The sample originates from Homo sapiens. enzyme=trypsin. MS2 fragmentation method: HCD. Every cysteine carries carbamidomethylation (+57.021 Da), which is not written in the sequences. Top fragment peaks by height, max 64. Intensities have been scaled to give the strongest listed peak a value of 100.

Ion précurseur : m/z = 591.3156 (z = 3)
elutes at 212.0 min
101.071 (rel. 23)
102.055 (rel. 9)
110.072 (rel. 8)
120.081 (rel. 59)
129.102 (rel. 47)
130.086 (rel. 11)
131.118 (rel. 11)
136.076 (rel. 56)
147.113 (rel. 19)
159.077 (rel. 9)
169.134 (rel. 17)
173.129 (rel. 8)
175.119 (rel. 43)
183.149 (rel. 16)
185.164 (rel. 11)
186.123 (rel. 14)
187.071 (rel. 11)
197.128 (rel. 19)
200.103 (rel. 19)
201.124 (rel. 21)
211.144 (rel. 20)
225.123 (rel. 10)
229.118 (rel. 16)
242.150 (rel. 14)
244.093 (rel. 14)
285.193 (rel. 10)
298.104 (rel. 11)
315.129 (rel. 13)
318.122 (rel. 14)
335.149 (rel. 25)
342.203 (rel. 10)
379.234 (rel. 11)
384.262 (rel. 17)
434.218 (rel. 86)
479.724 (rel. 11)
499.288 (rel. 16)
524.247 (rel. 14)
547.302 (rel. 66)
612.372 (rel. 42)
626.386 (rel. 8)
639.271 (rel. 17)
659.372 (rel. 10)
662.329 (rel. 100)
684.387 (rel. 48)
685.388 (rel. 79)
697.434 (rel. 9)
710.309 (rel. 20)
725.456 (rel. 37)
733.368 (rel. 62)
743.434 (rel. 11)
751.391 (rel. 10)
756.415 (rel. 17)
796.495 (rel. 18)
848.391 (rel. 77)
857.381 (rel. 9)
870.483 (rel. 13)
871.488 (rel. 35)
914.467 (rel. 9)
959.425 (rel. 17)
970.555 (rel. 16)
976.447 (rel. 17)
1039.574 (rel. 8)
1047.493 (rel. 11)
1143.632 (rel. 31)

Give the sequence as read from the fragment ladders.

Precursor neutral mass is 1770.925 Da (m/z 591.3156, charge state 3+).

Here is the y series, read from the C-terminus and starting from water plus a proton (19.018):
y1 175.119: +156.101 = R
y2 335.149: +160.030 = C(+57.02)
y3 434.218: +99.069 = V
y4 547.302: +113.084 = L/I
y5 662.329: +115.027 = D
y6 733.368: +71.039 = A
y7 848.391: +115.023 = D
y8 976.447: +128.056 = Q
y9 1047.493: +71.046 = A
Intact peptide (MH+) less the final y ion: 724.44 = a stretch of undetermined residues

The b ladder begins at 1.007 (a proton) and is read from the N-terminus:
b2 186.123: +185.116 = a gap consistent with G + K
b3 285.193: +99.070 = V
b4 384.262: +99.069 = V
b5 499.288: +115.026 = D
b6 612.372: +113.084 = L/I
b7 725.456: +113.084 = L/I
b8 796.495: +71.039 = A
b10 1039.574: +243.079 = a gap consistent with D + Q, or E + N

Putting the steps together: (185.116 Da)VVDLLAQDADLVCR. This is not a full sequence. I and L are not distinguished.

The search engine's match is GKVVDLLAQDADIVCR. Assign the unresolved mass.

GK weighs 185.116, for the gap of 185.116.
Calculated mass 1770.930 Da; observed 1770.925 Da.

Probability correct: 99%
Assigned peaks: 101.071 Q immonium | 159.077 DA-CO internal | 175.119 y1 | 186.123 b2 | 187.071 DA internal | 200.103 AQ internal | 201.124 DL-CO internal | 229.118 DL internal | 244.093 QD internal | 285.193 b3 | 315.129 AQD internal | 318.122 y2-NH3 | 335.149 y2 | 342.203 DLL internal | 384.262 b4 | 434.218 y3 | 479.724 y8-H2O 2+ | 499.288 b5 | 524.247 y9 2+ | 547.302 y4 | 612.372 b6 | 662.329 y5 | 725.456 b7 | 733.368 y6 | 796.495 b8 | 848.391 y7 | 959.425 y8-NH3 | 976.447 y8 | 1039.574 b10 | 1047.493 y9